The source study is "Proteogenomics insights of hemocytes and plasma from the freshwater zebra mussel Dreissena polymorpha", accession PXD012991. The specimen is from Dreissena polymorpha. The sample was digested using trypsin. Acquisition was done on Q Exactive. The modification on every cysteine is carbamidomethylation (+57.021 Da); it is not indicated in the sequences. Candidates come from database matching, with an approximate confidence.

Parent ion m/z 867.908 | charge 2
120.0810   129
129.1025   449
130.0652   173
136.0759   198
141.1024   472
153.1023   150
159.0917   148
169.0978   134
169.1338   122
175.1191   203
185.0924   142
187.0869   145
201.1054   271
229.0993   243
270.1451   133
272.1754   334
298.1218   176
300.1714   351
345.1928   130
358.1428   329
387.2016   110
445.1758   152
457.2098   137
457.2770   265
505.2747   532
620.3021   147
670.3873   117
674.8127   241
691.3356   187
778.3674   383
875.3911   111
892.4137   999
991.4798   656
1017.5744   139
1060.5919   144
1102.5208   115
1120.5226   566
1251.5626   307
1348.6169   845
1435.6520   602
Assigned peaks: 175.1191 -> y1; 505.2747 -> y5; 620.3021 -> y6; 691.3356 -> y7; 778.3674 -> y8; 892.4137 -> y9; 991.4798 -> y10; 1120.5226 -> y11; 1251.5626 -> y12; 1348.6169 -> y13; 674.8127 -> y13(2+); 1435.6520 -> y14; 300.1714 -> b2; 387.2016 -> b3; 345.1928 -> y3-H2O; 875.3911 -> y9-NH3; 1102.5208 -> y11-H2O; 272.1754 -> a2; 185.0924 -> internal-SP; 201.1054 -> internal-PM-CO; 229.0993 -> internal-PM; 358.1428 -> internal-PME; 445.1758 -> internal-SPME; 457.2098 -> internal-PMEV; 159.0917 -> imm(W)
Matches:
- LWSPMEVNSADAATSR: 0.99
Mods: none
Theoretical neutral mass: 1733.8043 Da
Share of listed intensity explained: 74%
Backbone bonds with an ion: 11 of 15
Organism: Dreissena polymorpha
Order not shown by the fragments: L1-W2, A12-S15